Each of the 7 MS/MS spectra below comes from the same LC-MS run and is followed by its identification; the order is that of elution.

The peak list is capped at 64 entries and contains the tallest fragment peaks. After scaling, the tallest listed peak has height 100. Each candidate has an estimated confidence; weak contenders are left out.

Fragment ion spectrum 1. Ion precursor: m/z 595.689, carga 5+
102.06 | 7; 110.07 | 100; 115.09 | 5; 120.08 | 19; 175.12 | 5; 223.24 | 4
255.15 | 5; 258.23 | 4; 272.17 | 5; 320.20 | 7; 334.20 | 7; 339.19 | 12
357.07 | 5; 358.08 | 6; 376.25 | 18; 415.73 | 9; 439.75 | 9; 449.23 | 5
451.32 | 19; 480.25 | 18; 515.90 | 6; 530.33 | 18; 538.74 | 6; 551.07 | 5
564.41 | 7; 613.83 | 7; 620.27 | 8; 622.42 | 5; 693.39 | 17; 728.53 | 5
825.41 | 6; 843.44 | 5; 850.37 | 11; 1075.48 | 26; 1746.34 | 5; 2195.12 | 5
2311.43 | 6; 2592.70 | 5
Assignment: (+304.21)-APGHPNHGATFEELHPQTEGMC(+57.02)PR
Confidence: highly likely, 90%
Modified residues: a TMTpro tag on the N-terminus and carbamidomethylation on C22
Formula: C121[13C]7H193N37[15N]2O39S2
Species: Mus musculus
Measured neutral mass: 2973.409 Da
Residues whose order the peaks leave open: P2-G3, P5-N6, G8-E13, L14-H15, P16-Q17, T18-E19, G20-C22
Matched peaks:
102.06 | 7 (Imm-E); 110.07 | 100 (Imm-H); 115.09 | 5 (?); 120.08 | 19 (Imm-F); 175.12 | 5 (y1); 223.24 | 4 (?)
255.15 | 5 (y2-NH3); 258.23 | 4 (?); 272.17 | 5 (y2); 320.20 | 7 (?); 334.20 | 7 (b4^2); 339.19 | 12 (b7^3)
357.07 | 5 (?); 358.08 | 6 (?); 376.25 | 18 (b1); 415.73 | 9 (?); 439.75 | 9 (b6^2); 449.23 | 5 (?)
451.32 | 19 (?); 480.25 | 18 (?); 515.90 | 6 (?); 530.33 | 18 (b3); 538.74 | 6 (?); 551.07 | 5 (?)
564.41 | 7 (?); 613.83 | 7 (b10-H2O^2); 620.27 | 8 (y5); 622.42 | 5 (?); 693.39 | 17 (?); 728.53 | 5 (?)
825.41 | 6 (b13^2); 843.44 | 5 (?); 850.37 | 11 (y7); 1075.48 | 26 (y9); 1746.34 | 5 (?); 2195.12 | 5 (?)
2311.43 | 6 (?); 2592.70 | 5 (?)

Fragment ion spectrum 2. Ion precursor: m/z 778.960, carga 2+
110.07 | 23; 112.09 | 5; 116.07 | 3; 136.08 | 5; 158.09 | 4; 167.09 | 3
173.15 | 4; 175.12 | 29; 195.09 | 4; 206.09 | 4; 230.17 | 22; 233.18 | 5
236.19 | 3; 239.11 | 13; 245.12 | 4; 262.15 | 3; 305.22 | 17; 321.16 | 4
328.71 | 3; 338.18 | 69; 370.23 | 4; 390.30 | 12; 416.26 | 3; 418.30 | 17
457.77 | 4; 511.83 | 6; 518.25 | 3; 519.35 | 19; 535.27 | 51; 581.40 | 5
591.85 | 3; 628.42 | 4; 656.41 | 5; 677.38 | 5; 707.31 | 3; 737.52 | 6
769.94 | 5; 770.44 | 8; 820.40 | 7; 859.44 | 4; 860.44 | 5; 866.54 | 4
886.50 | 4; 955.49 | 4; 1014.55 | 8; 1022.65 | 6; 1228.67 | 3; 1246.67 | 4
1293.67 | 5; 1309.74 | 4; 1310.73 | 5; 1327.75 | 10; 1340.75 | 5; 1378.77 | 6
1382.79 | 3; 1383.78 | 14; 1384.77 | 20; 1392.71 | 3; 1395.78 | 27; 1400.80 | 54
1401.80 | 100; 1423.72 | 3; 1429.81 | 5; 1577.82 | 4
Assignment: (+304.21)-K(+304.21)LGDC(+57.02)ISR
Confidence: almost certain, 98%
Modified residues: a TMTpro tag on the N-terminus, a TMTpro tag on K1 and carbamidomethylation on C5
Formula: C54[13C]14H119N15[15N]4O19S
Species: Mus musculus
Measured neutral mass: 1555.905 Da
Residues whose order the peaks leave open: G3-D4
Matched peaks:
110.07 | 23 (?); 112.09 | 5 (Imm-R-NH3); 116.07 | 3 (?); 136.08 | 5 (?); 158.09 | 4 (y1-NH3); 167.09 | 3 (?)
173.15 | 4 (?); 175.12 | 29 (y1); 195.09 | 4 (?); 206.09 | 4 (?); 230.17 | 22 (?); 233.18 | 5 (?)
236.19 | 3 (?); 239.11 | 13 (?); 245.12 | 4 (y2-NH3); 262.15 | 3 (y2); 305.22 | 17 (tag ion); 321.16 | 4 (?)
328.71 | 3 (?); 338.18 | 69 (?); 370.23 | 4 (?); 390.30 | 12 (?); 416.26 | 3 (?); 418.30 | 17 (?)
457.77 | 4 (?); 511.83 | 6 (b4^2); 518.25 | 3 (y4-NH3); 519.35 | 19 (?); 535.27 | 51 (y4); 581.40 | 5 (?)
591.85 | 3 (b5^2); 628.42 | 4 (?); 656.41 | 5 (?); 677.38 | 5 (?); 707.31 | 3 (y6); 737.52 | 6 (b1)
769.94 | 5 (?); 770.44 | 8 (p-NH3^2); 820.40 | 7 (y7); 859.44 | 4 (?); 860.44 | 5 (?); 866.54 | 4 (?)
886.50 | 4 (?); 955.49 | 4 (?); 1014.55 | 8 (?); 1022.65 | 6 (b4); 1228.67 | 3 (?); 1246.67 | 4 (?)
1293.67 | 5 (?); 1309.74 | 4 (?); 1310.73 | 5 (?); 1327.75 | 10 (?); 1340.75 | 5 (?); 1378.77 | 6 (?)
1382.79 | 3 (b7); 1383.78 | 14 (?); 1384.77 | 20 (?); 1392.71 | 3 (?); 1395.78 | 27 (?); 1400.80 | 54 (?)
1401.80 | 100 (?); 1423.72 | 3 (?); 1429.81 | 5 (?); 1577.82 | 4 (?)

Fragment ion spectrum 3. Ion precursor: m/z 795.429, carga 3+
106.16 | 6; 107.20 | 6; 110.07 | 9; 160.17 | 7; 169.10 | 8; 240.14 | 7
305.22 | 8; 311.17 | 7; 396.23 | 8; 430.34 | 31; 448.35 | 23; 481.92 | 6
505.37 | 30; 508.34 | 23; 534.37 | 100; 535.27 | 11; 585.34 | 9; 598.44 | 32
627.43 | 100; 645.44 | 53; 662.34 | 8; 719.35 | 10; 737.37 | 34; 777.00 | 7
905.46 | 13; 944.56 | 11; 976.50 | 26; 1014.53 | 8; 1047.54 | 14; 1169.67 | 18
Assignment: (+304.21)-DDTTPAAAPAPQGLEHGK(+304.21)
Confidence: highly likely, 90%
Modified residues: a TMTpro tag on the N-terminus and a TMTpro tag on K18
Formula: C91[13C]14H168N24[15N]4O34
Species: Mus musculus
Measured neutral mass: 2383.265 Da
Residues whose order the peaks leave open: D1-D2, P5-A6, P9-A10, P11-H16, G17-K18
Matched peaks:
106.16 | 6 (?); 107.20 | 6 (?); 110.07 | 9 (Imm-H); 160.17 | 7 (?); 169.10 | 8 (?); 240.14 | 7 (internal-PAA)
305.22 | 8 (tag ion); 311.17 | 7 (internal-PAAA); 396.23 | 8 (?); 430.34 | 31 (?); 448.35 | 23 (?); 481.92 | 6 (?)
505.37 | 30 (?); 508.34 | 23 (y2); 534.37 | 100 (?); 535.27 | 11 (b2); 585.34 | 9 (y8^2); 598.44 | 32 (?)
627.43 | 100 (?); 645.44 | 53 (?); 662.34 | 8 (internal-PQGLEH); 719.35 | 10 (b4-H2O); 737.37 | 34 (b4); 777.00 | 7 (?)
905.46 | 13 (b6); 944.56 | 11 (?); 976.50 | 26 (b7); 1014.53 | 8 (?); 1047.54 | 14 (b8); 1169.67 | 18 (y8)

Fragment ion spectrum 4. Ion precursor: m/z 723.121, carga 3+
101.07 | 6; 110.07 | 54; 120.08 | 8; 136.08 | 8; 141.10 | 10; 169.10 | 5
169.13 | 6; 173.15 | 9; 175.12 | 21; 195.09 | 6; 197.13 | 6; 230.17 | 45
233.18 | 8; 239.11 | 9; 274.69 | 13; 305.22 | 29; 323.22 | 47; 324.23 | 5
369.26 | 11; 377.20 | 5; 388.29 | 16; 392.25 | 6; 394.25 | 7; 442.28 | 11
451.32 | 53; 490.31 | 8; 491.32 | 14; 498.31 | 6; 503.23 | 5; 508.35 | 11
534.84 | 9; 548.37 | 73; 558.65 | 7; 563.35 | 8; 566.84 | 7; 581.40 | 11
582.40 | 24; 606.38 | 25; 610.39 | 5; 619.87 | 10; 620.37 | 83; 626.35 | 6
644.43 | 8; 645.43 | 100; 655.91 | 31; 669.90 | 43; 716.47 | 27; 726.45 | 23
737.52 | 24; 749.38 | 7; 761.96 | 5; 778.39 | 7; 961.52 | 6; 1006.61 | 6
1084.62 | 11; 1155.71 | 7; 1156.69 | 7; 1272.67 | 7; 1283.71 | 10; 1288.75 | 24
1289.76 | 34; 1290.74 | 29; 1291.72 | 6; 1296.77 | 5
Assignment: (+304.21)-K(+304.21)PFSGNVIAPPK(+304.21)
Confidence: almost certain, 99%
Modified residues: a TMTpro tag on the N-terminus, a TMTpro tag on K1 and a TMTpro tag on K12
Formula: C83[13C]21H170N18[15N]6O24
Species: Mus musculus
Measured neutral mass: 2166.341 Da
Residues whose order the peaks leave open: P2-F3
Matched peaks:
101.07 | 6 (?); 110.07 | 54 (?); 120.08 | 8 (Imm-F); 136.08 | 8 (?); 141.10 | 10 (internal-AP-CO); 169.10 | 5 (internal-AP)
169.13 | 6 (?); 173.15 | 9 (?); 175.12 | 21 (?); 195.09 | 6 (?); 197.13 | 6 (?); 230.17 | 45 (?)
233.18 | 8 (?); 239.11 | 9 (?); 274.69 | 13 (y2^2); 305.22 | 29 (tag ion); 323.22 | 47 (?); 324.23 | 5 (?)
369.26 | 11 (b1^2); 377.20 | 5 (?); 388.29 | 16 (?); 392.25 | 6 (?); 394.25 | 7 (?); 442.28 | 11 (?)
451.32 | 53 (y1); 490.31 | 8 (?); 491.32 | 14 (b3^2); 498.31 | 6 (?); 503.23 | 5 (internal-PFSGN); 508.35 | 11 (?)
534.84 | 9 (b4^2); 548.37 | 73 (y2); 558.65 | 7 (?); 563.35 | 8 (b5^2); 566.84 | 7 (?); 581.40 | 11 (?)
582.40 | 24 (?); 606.38 | 25 (?); 610.39 | 5 (?); 619.87 | 10 (?); 620.37 | 83 (b6^2); 626.35 | 6 (?)
644.43 | 8 (?); 645.43 | 100 (y3); 655.91 | 31 (?); 669.90 | 43 (b7^2); 716.47 | 27 (y4); 726.45 | 23 (b8^2)
737.52 | 24 (b1); 749.38 | 7 (?); 761.96 | 5 (b9^2); 778.39 | 7 (?); 961.52 | 6 (?); 1006.61 | 6 (?)
1084.62 | 11 (?); 1155.71 | 7 (?); 1156.69 | 7 (?); 1272.67 | 7 (?); 1283.71 | 10 (?); 1288.75 | 24 (?)
1289.76 | 34 (?); 1290.74 | 29 (?); 1291.72 | 6 (?); 1296.77 | 5 (?)

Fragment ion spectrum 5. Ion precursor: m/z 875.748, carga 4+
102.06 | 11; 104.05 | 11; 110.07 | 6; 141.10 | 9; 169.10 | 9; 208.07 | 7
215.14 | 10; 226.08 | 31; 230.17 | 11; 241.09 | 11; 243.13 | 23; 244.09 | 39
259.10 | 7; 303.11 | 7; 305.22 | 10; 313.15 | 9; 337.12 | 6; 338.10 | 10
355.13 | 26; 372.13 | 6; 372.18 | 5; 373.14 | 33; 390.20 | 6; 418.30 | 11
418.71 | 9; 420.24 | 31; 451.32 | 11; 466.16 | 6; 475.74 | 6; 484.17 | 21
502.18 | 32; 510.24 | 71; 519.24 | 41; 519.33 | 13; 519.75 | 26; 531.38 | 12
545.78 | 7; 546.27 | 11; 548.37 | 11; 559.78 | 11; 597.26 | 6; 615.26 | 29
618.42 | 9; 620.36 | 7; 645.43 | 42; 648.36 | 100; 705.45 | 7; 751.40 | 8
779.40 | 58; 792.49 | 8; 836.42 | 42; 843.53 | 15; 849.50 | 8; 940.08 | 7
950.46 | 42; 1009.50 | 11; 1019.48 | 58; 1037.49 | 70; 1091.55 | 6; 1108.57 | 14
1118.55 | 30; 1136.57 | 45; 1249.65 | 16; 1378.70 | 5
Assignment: (+304.21)-LLSSSGTSDASPAGSPALASYK(+304.21)PTPPK(+304.21)
Confidence: highly likely, 90%
Modified residues: a TMTpro tag on the N-terminus, a TMTpro tag on K22 and a TMTpro tag on K27
Formula: C137[13C]21H258N32[15N]6O49
Species: Mus musculus
Measured neutral mass: 3498.963 Da
Residues whose order the peaks leave open: T7-K22, P23-T24
Matched peaks:
102.06 | 11 (?); 104.05 | 11 (?); 110.07 | 6 (?); 141.10 | 9 (?); 169.10 | 9 (?); 208.07 | 7 (?)
215.14 | 10 (?); 226.08 | 31 (?); 230.17 | 11 (?); 241.09 | 11 (?); 243.13 | 23 (?); 244.09 | 39 (?)
259.10 | 7 (?); 303.11 | 7 (?); 305.22 | 10 (tag ion); 313.15 | 9 (?); 337.12 | 6 (?); 338.10 | 10 (?)
355.13 | 26 (?); 372.13 | 6 (?); 372.18 | 5 (?); 373.14 | 33 (?); 390.20 | 6 (?); 418.30 | 11 (b1)
418.71 | 9 (?); 420.24 | 31 (?); 451.32 | 11 (y1); 466.16 | 6 (?); 475.74 | 6 (?); 484.17 | 21 (?)
502.18 | 32 (?); 510.24 | 71 (?); 519.24 | 41 (?); 519.33 | 13 (?); 519.75 | 26 (?); 531.38 | 12 (b2)
545.78 | 7 (?); 546.27 | 11 (?); 548.37 | 11 (y2); 559.78 | 11 (?); 597.26 | 6 (?); 615.26 | 29 (?)
618.42 | 9 (b3); 620.36 | 7 (?); 645.43 | 42 (y3); 648.36 | 100 (?); 705.45 | 7 (b4); 751.40 | 8 (?)
779.40 | 58 (?); 792.49 | 8 (b5); 836.42 | 42 (?); 843.53 | 15 (y5); 849.50 | 8 (b6); 940.08 | 7 (?)
950.46 | 42 (?); 1009.50 | 11 (?); 1019.48 | 58 (?); 1037.49 | 70 (?); 1091.55 | 6 (?); 1108.57 | 14 (?)
1118.55 | 30 (?); 1136.57 | 45 (?); 1249.65 | 16 (?); 1378.70 | 5 (?)

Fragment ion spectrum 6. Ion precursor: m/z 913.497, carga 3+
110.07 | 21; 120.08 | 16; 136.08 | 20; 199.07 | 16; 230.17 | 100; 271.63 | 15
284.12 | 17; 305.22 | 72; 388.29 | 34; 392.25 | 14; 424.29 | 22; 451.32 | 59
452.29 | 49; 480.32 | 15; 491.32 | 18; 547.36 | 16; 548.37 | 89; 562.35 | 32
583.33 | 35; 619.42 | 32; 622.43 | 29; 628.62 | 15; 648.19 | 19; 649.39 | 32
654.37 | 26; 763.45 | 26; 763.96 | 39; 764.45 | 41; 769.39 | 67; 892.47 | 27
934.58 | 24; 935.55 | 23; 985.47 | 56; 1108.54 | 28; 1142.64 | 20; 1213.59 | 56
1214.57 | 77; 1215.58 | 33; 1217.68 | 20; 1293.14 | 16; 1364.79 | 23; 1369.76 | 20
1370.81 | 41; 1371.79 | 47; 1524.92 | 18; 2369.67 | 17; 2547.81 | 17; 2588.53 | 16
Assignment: (+304.21)-FMADTDLDPGC(+57.02)TLNK(+304.21)K(+304.21)
Confidence: highly likely, 90%
Modified residues: a TMTpro tag on the N-terminus, carbamidomethylation on C11, a TMTpro tag on K15 and a TMTpro tag on K16
Formula: C101[13C]21H199N23[15N]6O36S2
Species: Mus musculus
Measured neutral mass: 2737.469 Da
Residues whose order the peaks leave open: T5-D6, L7-D8, P9-K15
Matched peaks:
110.07 | 21 (?); 120.08 | 16 (Imm-F); 136.08 | 20 (?); 199.07 | 16 (?); 230.17 | 100 (?); 271.63 | 15 (?)
284.12 | 17 (?); 305.22 | 72 (tag ion); 388.29 | 34 (?); 392.25 | 14 (?); 424.29 | 22 (a1); 451.32 | 59 (y1)
452.29 | 49 (b1); 480.32 | 15 (?); 491.32 | 18 (?); 547.36 | 16 (?); 548.37 | 89 (?); 562.35 | 32 (?)
583.33 | 35 (b2); 619.42 | 32 (?); 622.43 | 29 (?); 628.62 | 15 (?); 648.19 | 19 (?); 649.39 | 32 (?)
654.37 | 26 (b3); 763.45 | 26 (?); 763.96 | 39 (?); 764.45 | 41 (?); 769.39 | 67 (b4); 892.47 | 27 (?)
934.58 | 24 (?); 935.55 | 23 (?); 985.47 | 56 (b6); 1108.54 | 28 (?); 1142.64 | 20 (?); 1213.59 | 56 (b8)
1214.57 | 77 (?); 1215.58 | 33 (?); 1217.68 | 20 (?); 1293.14 | 16 (?); 1364.79 | 23 (?); 1369.76 | 20 (?)
1370.81 | 41 (?); 1371.79 | 47 (?); 1524.92 | 18 (?); 2369.67 | 17 (?); 2547.81 | 17 (?); 2588.53 | 16 (?)

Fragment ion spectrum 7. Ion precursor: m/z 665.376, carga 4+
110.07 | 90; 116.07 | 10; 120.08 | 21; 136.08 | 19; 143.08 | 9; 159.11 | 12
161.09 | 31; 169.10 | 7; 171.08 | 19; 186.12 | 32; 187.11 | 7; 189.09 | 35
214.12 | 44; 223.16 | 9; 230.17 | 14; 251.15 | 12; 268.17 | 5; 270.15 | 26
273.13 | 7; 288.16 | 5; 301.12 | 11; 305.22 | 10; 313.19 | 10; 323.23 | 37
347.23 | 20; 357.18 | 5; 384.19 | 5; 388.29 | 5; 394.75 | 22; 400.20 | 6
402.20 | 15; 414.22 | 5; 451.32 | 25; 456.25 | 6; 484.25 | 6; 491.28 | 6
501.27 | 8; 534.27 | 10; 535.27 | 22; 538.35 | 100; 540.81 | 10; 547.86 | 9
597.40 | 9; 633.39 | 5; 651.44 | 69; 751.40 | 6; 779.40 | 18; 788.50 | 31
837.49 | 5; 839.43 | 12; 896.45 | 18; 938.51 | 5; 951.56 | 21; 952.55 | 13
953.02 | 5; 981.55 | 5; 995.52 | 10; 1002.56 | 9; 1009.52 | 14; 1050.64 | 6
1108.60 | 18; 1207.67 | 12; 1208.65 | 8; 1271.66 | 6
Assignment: (+304.21)-TSVNVVGDSFGAGIVYHLSK(+304.21)
Confidence: highly likely, 90%
Modified residues: a TMTpro tag on the N-terminus and a TMTpro tag on K20
Formula: C108[13C]14H194N26[15N]4O35
Measured neutral mass: 2657.475 Da
Residues whose order the peaks leave open: T1-I14
Matched peaks:
110.07 | 90 (Imm-H); 116.07 | 10 (?); 120.08 | 21 (Imm-F); 136.08 | 19 (Imm-Y); 143.08 | 9 (?); 159.11 | 12 (?)
161.09 | 31 (?); 169.10 | 7 (?); 171.08 | 19 (?); 186.12 | 32 (?); 187.11 | 7 (?); 189.09 | 35 (?)
214.12 | 44 (?); 223.16 | 9 (?); 230.17 | 14 (?); 251.15 | 12 (?); 268.17 | 5 (?); 270.15 | 26 (?)
273.13 | 7 (?); 288.16 | 5 (?); 301.12 | 11 (?); 305.22 | 10 (tag ion); 313.19 | 10 (internal-VNV); 323.23 | 37 (?)
347.23 | 20 (?); 357.18 | 5 (?); 384.19 | 5 (?); 388.29 | 5 (?); 394.75 | 22 (y4^2); 400.20 | 6 (?)
402.20 | 15 (?); 414.22 | 5 (internal-YHL); 451.32 | 25 (y1); 456.25 | 6 (?); 484.25 | 6 (?); 491.28 | 6 (?)
501.27 | 8 (?); 534.27 | 10 (?); 535.27 | 22 (?); 538.35 | 100 (y2); 540.81 | 10 (?); 547.86 | 9 (?)
597.40 | 9 (?); 633.39 | 5 (?); 651.44 | 69 (y3); 751.40 | 6 (?); 779.40 | 18 (?); 788.50 | 31 (y4)
837.49 | 5 (?); 839.43 | 12 (?); 896.45 | 18 (?); 938.51 | 5 (?); 951.56 | 21 (y5); 952.55 | 13 (?)
953.02 | 5 (?); 981.55 | 5 (?); 995.52 | 10 (b17-H2O^2); 1002.56 | 9 (?); 1009.52 | 14 (?); 1050.64 | 6 (y6)
1108.60 | 18 (?); 1207.67 | 12 (?); 1208.65 | 8 (?); 1271.66 | 6 (?)

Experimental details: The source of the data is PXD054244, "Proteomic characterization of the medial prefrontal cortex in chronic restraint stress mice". Sample origin: Mus musculus. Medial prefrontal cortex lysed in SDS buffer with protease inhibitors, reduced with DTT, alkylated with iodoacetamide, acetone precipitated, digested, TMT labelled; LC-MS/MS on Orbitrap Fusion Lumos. The sample: material: medial prefrontal cortex. Peptides were generated by digestion with trypsin. Note that the instrument was Orbitrap Fusion Lumos.